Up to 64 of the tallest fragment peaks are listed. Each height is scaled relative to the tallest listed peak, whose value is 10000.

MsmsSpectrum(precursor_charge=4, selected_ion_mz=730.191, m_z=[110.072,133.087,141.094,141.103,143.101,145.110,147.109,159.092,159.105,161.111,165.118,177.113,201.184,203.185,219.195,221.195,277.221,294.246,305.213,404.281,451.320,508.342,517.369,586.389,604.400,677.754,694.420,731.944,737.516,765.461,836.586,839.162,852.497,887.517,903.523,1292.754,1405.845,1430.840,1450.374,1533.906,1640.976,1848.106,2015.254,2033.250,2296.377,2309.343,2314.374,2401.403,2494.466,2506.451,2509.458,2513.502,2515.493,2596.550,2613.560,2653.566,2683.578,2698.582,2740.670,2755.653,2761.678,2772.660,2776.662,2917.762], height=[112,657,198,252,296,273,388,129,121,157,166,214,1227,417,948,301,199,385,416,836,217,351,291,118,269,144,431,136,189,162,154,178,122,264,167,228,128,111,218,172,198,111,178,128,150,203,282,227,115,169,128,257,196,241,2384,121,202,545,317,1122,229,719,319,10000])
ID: no reliable match
Neutral mass: 2916.735 Da

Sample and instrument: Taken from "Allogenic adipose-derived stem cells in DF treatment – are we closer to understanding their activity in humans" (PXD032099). The sample was obtained from Homo sapiens. Conditions of this sample: material: wound scraping; clinical group: neuropathic diabetic foot ulcer. Protease for the digest: trypsin. Source instrument: Q Exactive. Processing: isotope clusters collapsed and converted to charge 1; other peaks left as measured.